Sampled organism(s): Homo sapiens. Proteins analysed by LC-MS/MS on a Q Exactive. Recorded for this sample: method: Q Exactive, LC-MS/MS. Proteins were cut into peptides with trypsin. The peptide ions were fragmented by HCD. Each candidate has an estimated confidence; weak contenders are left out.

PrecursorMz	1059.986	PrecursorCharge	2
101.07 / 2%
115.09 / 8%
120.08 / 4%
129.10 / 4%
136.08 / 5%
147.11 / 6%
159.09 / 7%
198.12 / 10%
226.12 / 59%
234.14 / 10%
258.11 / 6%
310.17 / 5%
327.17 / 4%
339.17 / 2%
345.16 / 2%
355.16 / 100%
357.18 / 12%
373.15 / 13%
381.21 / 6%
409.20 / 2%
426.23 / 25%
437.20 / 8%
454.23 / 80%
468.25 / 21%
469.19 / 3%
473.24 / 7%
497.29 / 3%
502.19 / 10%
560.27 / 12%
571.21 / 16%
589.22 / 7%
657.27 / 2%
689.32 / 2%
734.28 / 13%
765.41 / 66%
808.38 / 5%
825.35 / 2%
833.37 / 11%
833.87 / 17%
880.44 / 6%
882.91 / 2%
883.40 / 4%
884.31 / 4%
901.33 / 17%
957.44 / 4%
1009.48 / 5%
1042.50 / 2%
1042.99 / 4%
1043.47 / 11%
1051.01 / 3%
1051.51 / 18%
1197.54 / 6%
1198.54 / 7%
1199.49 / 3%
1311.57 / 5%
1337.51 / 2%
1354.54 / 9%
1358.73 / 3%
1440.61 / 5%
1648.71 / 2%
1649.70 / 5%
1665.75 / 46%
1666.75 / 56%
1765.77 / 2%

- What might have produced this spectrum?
  - PQEVPQENGMEDPSISFSK - almost certain

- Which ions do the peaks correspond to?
    355.16 b(3)
  454.23 b(4)
  765.41 y(7)
  226.12 b(2)
  1666.75 y(15) isotope
  1665.75 y(15)
  426.23 a(4)
  468.25 y(4)
  833.87 y(15)²⁺ isotope
  357.18 int(QEV)
  833.37 y(15)²⁺
  234.14 y(2)
  198.12 a(2)
  1354.54 b(12)
  437.20 b(4)-NH3
  1198.54 y(11) isotope
  381.21 y(3)
  880.44 y(8)
  1197.54 y(11)
  258.11 int(QE)
  147.11 y(1)
  808.38 b(7)
  1440.61 y(13)
  1009.48 y(9)
  327.17 a(3)
  129.10 y(1)-H2O
  120.08 imm F
  1648.71 y(15)-NH3
  339.17 int(QEV-H2O)
  101.07 imm Q
  657.27 int(PQENGM)
  1337.51 b(12)-NH3
  882.91 y(16)²⁺

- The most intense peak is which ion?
  It is b(3) at m/z 355.16: the first 3 residues (PQE), charge 1+.

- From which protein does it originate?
  Nucleolar protein 56 (NOP56, O00567), residues 487 to 505.